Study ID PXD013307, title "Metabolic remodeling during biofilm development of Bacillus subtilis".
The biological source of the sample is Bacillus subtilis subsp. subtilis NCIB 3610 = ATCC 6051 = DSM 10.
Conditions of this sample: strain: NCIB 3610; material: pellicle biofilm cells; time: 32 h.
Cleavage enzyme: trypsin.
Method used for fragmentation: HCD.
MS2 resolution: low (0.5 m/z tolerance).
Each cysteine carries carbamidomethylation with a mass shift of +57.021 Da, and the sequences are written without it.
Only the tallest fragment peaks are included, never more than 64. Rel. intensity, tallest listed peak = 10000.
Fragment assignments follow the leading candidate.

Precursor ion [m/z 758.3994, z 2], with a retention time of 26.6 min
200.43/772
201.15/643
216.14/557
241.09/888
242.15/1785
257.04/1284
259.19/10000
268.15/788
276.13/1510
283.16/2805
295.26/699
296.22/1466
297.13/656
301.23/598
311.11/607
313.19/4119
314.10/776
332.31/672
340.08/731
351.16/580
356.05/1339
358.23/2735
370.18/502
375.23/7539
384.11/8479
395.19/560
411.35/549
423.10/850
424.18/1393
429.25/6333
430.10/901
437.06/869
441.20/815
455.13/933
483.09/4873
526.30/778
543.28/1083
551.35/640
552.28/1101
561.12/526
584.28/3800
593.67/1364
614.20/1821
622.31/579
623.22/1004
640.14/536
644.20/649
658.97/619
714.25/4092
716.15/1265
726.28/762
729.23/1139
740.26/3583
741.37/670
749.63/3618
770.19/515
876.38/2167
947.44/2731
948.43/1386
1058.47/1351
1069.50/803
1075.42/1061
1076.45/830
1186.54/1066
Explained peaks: [(332.31, "y3+"), (429.25, "y4+"), (543.28, "y5+"), (614.20, "y6+"), (729.23, "y7+"), (876.38, "y8+"), (947.44, "y9+"), (1075.42, "y10+"), (658.97, "y12++"), (313.19, "b3+"), (441.20, "b4+"), (411.35, "y4-H2O+"), (526.30, "y5-NH3+"), (1058.47, "y10-NH3+"), (1186.54, "y11-NH3+"), (295.26, "b3-H2O+"), (296.22, "b3-NH3+"), (423.10, "b4-H2O+"), (424.18, "b4-NH3+"), (551.35, "b5-H2O+"), (552.28, "b5-NH3+"), (622.31, "b6-H2O+"), (623.22, "b6-NH3+"), (1069.50, "b10-H2O+"), (749.63, "p-H2O++"), (430.10, "y4+ M+1"), (948.43, "y9+ M+1"), (1076.45, "y10+ M+1")]
Putative peptide: QALQQAFDANPGKK
Confidence: high
Formula: C66H106N20O21
Calculated mass: 1514.7841 Da
Precursor error: +0.1 ppm
Intensity explained: 37%
Cleavages seen: 10 of 13
Protein: Uncharacterized protein YqkB (yqkB, P54565)
Location: 11-24
Organism: Bacillus subtilis
Order not shown by the fragments: Q1-A2, G12-K14